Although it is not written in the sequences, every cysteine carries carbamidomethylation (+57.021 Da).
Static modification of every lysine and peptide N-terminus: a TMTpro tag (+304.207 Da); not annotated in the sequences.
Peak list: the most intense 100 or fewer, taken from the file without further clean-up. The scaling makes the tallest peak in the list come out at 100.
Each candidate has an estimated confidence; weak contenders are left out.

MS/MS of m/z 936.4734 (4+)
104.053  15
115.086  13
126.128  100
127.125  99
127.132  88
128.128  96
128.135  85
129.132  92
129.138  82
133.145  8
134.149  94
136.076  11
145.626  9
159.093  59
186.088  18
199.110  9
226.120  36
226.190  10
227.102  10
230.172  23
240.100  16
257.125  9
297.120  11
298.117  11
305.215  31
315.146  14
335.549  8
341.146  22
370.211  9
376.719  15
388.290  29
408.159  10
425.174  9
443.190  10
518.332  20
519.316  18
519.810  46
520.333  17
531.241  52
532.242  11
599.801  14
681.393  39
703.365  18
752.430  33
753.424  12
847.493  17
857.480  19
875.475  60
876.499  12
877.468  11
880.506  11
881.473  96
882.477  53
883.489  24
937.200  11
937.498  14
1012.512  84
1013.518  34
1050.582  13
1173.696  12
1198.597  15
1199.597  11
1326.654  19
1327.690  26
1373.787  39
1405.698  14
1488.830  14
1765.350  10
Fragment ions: 104.05 [imm. M], 126.13 [reporter], 127.13 [reporter], 127.13 [reporter], 128.13 [reporter], 128.14 [reporter], 129.13 [reporter], 129.14 [reporter], 133.15 [reporter], 134.15 [reporter], 136.08 [imm. Y], 159.09 [imm. W], 186.09 [QG internal], 199.11 [PE-CO internal], 226.12 [PQ internal], 227.10 [PE internal], 257.13 [QQ internal], 305.22 [whole tag], 315.15 [WQ internal], 341.15 [PQD internal], 370.21 [QLQ internal], 443.19 [QGQE internal], 518.33 [b(3)], 531.24 [y(5)], 532.24 [y(5) isotope], 681.39 [b(4)], 703.37 [y(10) 2+], 752.43 [b(5)], 881.47 [b(6)], 882.48 [b(6) isotope], 1012.51 [b(7)], 1013.52 [b(7) isotope], 1050.58 [y(7)], 1198.60 [b(8)], 1199.60 [b(8) isotope], 1326.65 [b(9)]
Top candidate: GGVYAEMWQLQQQGQETVPEESKPQDTA
Certainty: 0.90
Modifications: only the fixed ones | Theoretical neutral mass: 3741.8442 Da | Precursor error: +5.4 ppm | Explained intensity: 73% | Bond coverage: 10 of 27 | Protein match: ATP-binding cassette sub-family B member 6 (Abcb6, Q9DC29) | Precursor neutral mass: 3741.864 Da

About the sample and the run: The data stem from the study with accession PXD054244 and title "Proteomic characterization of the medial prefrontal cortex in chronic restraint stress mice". organism=Mus musculus. The sample: material: medial prefrontal cortex. Peptides were produced with trypsin as the protease. MS/MS acquired on Orbitrap Fusion Lumos.